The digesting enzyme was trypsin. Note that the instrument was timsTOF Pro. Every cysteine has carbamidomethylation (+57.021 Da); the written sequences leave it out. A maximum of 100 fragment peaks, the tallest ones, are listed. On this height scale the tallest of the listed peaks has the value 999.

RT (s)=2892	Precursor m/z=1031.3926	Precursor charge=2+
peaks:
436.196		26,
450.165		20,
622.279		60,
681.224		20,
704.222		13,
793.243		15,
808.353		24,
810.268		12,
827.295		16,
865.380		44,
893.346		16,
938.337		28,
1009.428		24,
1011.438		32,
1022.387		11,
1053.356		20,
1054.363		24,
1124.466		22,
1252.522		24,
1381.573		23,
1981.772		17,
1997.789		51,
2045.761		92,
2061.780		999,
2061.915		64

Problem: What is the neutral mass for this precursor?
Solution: Multiplying (m/z − 1.00728) by 2 gives a neutral mass of 2060.771 Da.

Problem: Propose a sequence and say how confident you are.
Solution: YDGNCAEQDGSGWWM[Oxidation]NR [very high]

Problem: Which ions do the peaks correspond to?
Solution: 2061.780: parent; 622.279: y4; 865.380: y6; 938.337: b8; 436.196: y3; 1054.363: b9 M+1; 1009.428: y8; 1252.522: y10; 808.353: y5; 1381.573: y11; 1124.466: y9; 450.165: b4; 681.224: b6; 1053.356: b9; 793.243: b7-17; 810.268: b7; 1022.387: parent-18^2

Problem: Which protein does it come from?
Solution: Fibrinogen gamma chain (fgg, A0A8D0CT84, Sander lucioperca), residues 343 to 359.

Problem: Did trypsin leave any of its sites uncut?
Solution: Zero.